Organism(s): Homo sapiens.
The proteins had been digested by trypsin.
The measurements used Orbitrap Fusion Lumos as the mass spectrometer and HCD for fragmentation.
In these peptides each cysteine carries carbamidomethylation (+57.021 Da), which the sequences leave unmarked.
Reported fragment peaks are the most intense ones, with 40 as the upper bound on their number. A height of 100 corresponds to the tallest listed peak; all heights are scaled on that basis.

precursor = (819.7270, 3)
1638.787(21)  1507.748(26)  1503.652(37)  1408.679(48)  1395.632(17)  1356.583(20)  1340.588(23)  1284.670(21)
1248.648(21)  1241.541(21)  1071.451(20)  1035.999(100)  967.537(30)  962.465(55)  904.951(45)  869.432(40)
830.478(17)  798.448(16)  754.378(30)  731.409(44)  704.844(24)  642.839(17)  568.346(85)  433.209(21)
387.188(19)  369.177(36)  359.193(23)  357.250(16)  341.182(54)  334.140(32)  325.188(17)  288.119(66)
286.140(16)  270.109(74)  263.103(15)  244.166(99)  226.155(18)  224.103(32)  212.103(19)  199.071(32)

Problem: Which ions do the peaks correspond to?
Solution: [(244.17, "y2"), (357.25, "y3"), (568.35, "y5"), (731.41, "y6"), (830.48, "y7"), (967.54, "y8"), (1248.65, "y11"), (1408.68, "y12"), (704.84, "y12^2"), (1507.75, "y13"), (754.38, "y13^2"), (1638.79, "y14"), (869.43, "y15^2"), (904.95, "y16^2"), (962.47, "y17^2"), (1036.00, "y18^2"), (288.12, "b3"), (387.19, "b4"), (226.16, "y2-H2O"), (199.07, "b2-H2O"), (270.11, "b3-H2O"), (369.18, "b4-H2O"), (359.19, "a4"), (212.10, "internal PN"), (263.10, "internal FD"), (286.14, "internal DAV"), (325.19, "internal PNL"), (334.14, "internal FDA"), (433.21, "internal AVFD")]

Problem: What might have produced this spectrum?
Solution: ESAVFDAVMVCSGHHVYPNLPK
Confidence: almost certain
Could also be: none close

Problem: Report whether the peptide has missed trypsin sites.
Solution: Zero.

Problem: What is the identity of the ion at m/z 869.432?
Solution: m/z 869.432 is assigned as y15^2, that is, the last 15 residues (VMVCSGHHVYPNLPK), charge 2+.

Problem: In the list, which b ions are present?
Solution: b3 and b4.